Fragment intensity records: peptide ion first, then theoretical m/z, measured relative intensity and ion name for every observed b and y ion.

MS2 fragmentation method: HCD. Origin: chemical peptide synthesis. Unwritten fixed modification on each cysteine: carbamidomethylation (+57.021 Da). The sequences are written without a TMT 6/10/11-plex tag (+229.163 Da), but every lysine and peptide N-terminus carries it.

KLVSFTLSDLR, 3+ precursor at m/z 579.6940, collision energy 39
mass_to_charge=175.12 | rel=14 | label=y1;
mass_to_charge=288.20 | rel=100 | label=y2;
mass_to_charge=294.22 | rel=8 | label=b1²⁺;
mass_to_charge=350.76 | rel=13 | label=b2²⁺;
mass_to_charge=400.29 | rel=14 | label=b3²⁺;
mass_to_charge=443.81 | rel=11 | label=b4²⁺;
mass_to_charge=490.26 | rel=1 | label=y4;
mass_to_charge=517.34 | rel=10 | label=b5²⁺;
mass_to_charge=567.87 | rel=19 | label=b6²⁺;
mass_to_charge=587.43 | rel=2 | label=b1;
mass_to_charge=603.35 | rel=1 | label=y5;
mass_to_charge=624.41 | rel=6 | label=b7²⁺;
mass_to_charge=667.93 | rel=4 | label=b8²⁺;
mass_to_charge=700.51 | rel=1 | label=b2;
mass_to_charge=704.39 | rel=2 | label=y6;
mass_to_charge=725.44 | rel=34 | label=b9²⁺;
mass_to_charge=781.98 | rel=1 | label=b10²⁺;
mass_to_charge=799.58 | rel=1 | label=b3;
mass_to_charge=851.46 | rel=1 | label=y7;
mass_to_charge=938.49 | rel=4 | label=y8;
mass_to_charge=1037.56 | rel=1 | label=y9

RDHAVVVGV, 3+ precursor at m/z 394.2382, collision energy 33
mass_to_charge=118.09 | rel=17 | label=y1;
mass_to_charge=175.11 | rel=22 | label=y2;
mass_to_charge=251.15 | rel=2 | label=b2²⁺;
mass_to_charge=319.68 | rel=6 | label=b3²⁺;
mass_to_charge=355.20 | rel=35 | label=b4²⁺;
mass_to_charge=404.73 | rel=100 | label=b5²⁺;
mass_to_charge=454.27 | rel=70 | label=b6²⁺;
mass_to_charge=501.30 | rel=4 | label=b2;
mass_to_charge=503.80 | rel=9 | label=b7²⁺;
mass_to_charge=532.31 | rel=9 | label=b8²⁺;
mass_to_charge=709.39 | rel=3 | label=b4;
mass_to_charge=808.46 | rel=5 | label=b5;
mass_to_charge=907.53 | rel=3 | label=b6

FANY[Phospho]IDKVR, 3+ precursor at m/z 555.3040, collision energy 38
mass_to_charge=175.12 | rel=60 | label=y1;
mass_to_charge=274.19 | rel=10 | label=y2;
mass_to_charge=316.23 | rel=100 | label=y3²⁺;
mass_to_charge=373.74 | rel=10 | label=y4²⁺;
mass_to_charge=377.24 | rel=19 | label=b1;
mass_to_charge=448.28 | rel=13 | label=b2;
mass_to_charge=551.80 | rel=3 | label=y6²⁺;
mass_to_charge=562.32 | rel=36 | label=b3;
mass_to_charge=608.82 | rel=6 | label=y7²⁺;
mass_to_charge=631.45 | rel=6 | label=y3;
mass_to_charge=644.34 | rel=20 | label=y8²⁺;
mass_to_charge=695.86 | rel=23 | label=b7²⁺;
mass_to_charge=745.40 | rel=26 | label=b8²⁺;
mass_to_charge=805.35 | rel=17 | label=b4;
mass_to_charge=918.43 | rel=2 | label=b5;
mass_to_charge=1033.46 | rel=17 | label=b6

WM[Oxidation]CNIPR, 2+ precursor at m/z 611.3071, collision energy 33
mass_to_charge=175.12 | rel=100 | label=y1;
mass_to_charge=272.17 | rel=87 | label=y2;
mass_to_charge=330.17 | rel=8 | label=y5²⁺;
mass_to_charge=385.26 | rel=19 | label=y3;
mass_to_charge=416.25 | rel=72 | label=b1;
mass_to_charge=499.30 | rel=57 | label=y4;
mass_to_charge=563.28 | rel=26 | label=b2;
mass_to_charge=659.33 | rel=45 | label=y5;
mass_to_charge=723.32 | rel=8 | label=b3;
mass_to_charge=806.36 | rel=13 | label=y6;
mass_to_charge=837.36 | rel=43 | label=b4;
mass_to_charge=950.44 | rel=36 | label=b5

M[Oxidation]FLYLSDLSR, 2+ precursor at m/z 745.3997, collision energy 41
mass_to_charge=175.12 | rel=63 | label=y1;
mass_to_charge=262.15 | rel=10 | label=y2;
mass_to_charge=375.24 | rel=100 | label=y3;
mass_to_charge=377.21 | rel=11 | label=b1;
mass_to_charge=490.26 | rel=9 | label=y4;
mass_to_charge=524.27 | rel=9 | label=b2;
mass_to_charge=577.29 | rel=7 | label=y5;
mass_to_charge=637.36 | rel=11 | label=b3;
mass_to_charge=690.38 | rel=9 | label=y6;
mass_to_charge=800.42 | rel=9 | label=b4;
mass_to_charge=853.44 | rel=16 | label=y7;
mass_to_charge=966.53 | rel=12 | label=y8;
mass_to_charge=1113.59 | rel=29 | label=y9